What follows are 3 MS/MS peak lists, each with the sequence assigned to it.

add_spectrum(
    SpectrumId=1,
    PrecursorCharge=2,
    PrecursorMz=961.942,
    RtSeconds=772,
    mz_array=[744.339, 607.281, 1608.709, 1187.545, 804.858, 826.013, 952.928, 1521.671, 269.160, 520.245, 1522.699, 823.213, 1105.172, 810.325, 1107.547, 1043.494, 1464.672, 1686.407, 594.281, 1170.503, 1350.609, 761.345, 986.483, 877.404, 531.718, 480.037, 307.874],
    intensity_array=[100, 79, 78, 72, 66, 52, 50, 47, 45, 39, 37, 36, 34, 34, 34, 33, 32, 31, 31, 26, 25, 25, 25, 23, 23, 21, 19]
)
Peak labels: [(520.245, "y6"), (607.281, "y7"), (744.339, "y8"), (986.483, "y11"), (1043.494, "y12"), (1187.545, "y14"), (594.281, "y14++"), (1350.609, "y15"), (1464.672, "y17"), (1521.671, "y18"), (761.345, "y18++"), (1608.709, "y19"), (804.858, "y19++"), (1170.503, "y14-NH3"), (952.928, "p-H2O++")]
Candidate sequences:
* GGSISGGGYGSGGGKHSSGGGSR: 90%

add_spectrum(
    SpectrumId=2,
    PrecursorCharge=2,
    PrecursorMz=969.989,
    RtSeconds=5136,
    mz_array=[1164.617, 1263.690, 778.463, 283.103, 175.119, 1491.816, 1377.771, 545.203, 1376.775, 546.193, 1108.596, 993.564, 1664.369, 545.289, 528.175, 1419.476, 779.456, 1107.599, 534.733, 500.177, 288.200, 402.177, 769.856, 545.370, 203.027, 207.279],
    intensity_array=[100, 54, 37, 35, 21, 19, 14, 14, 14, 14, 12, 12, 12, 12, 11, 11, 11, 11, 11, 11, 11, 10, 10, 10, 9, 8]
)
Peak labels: [(175.119, "y1"), (288.200, "y2"), (778.463, "y6"), (993.564, "y8"), (1107.599, "y9"), (1164.617, "y10"), (1263.690, "y11"), (1376.775, "y12"), (1491.816, "y13"), (283.103, "b3-H2O"), (545.203, "b5-H2O"), (1108.596, "y9 iso1"), (1377.771, "y12 iso1")]
Candidate sequences:
* EGNFDLVGNNTPVFFIR: 99%

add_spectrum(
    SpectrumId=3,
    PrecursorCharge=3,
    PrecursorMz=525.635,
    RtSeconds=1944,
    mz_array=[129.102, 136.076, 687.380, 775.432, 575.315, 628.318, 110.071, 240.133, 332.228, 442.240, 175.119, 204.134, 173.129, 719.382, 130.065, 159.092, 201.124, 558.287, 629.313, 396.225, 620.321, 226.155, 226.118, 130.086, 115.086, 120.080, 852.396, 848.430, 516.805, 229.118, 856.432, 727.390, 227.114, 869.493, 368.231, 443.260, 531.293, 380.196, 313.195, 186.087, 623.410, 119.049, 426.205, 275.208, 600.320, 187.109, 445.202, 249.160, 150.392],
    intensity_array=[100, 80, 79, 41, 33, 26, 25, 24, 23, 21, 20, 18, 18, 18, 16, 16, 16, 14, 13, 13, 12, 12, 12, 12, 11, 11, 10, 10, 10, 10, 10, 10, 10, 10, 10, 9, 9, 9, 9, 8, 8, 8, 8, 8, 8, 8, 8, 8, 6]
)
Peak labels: [(204.134, "y2"), (332.228, "y3"), (575.315, "y5"), (775.432, "y7"), (226.155, "b2"), (687.380, "b6"), (129.102, "y1-H2O"), (130.086, "y1-NH3"), (187.109, "y2-NH3"), (443.260, "y4-H2O"), (558.287, "y5-NH3"), (869.493, "b8-H2O"), (396.225, "int. PQGL"), (136.076, "imm Y")]
Candidate sequences:
* KPQGLYISLNEKGK: 90%

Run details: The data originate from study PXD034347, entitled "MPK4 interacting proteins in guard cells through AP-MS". The sample derives from Arabidopsis thaliana. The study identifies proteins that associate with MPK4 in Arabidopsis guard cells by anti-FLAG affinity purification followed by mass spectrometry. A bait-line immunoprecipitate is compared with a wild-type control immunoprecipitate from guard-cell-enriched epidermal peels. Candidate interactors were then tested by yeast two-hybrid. Experimental condition: treatment: bait: anti-FLAG immunoprecipitation; extract: anti-FLAG immunoprecipitate. The enzyme used for digestion was trypsin. Instrument = Q Exactive; fragmentation = HCD.